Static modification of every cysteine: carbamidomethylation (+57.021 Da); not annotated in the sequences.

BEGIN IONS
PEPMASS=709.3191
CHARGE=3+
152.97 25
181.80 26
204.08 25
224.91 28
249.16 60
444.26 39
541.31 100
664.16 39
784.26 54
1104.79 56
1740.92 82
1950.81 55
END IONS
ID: WLHCM[+15.9949]TDDPPTTNPPTAR
How sure: 60%
Identified fragments:
541.31  y5
444.26  y4

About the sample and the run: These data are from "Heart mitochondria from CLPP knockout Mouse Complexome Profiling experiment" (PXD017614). organism=Mus musculus. Sample details: material: heart mitochondria; extract: digitonin, BN-PAGE gel slices. Enzyme: trypsin. Analysis was carried out on Q Exactive. Note that fragments of known charge are reported as if singly charged.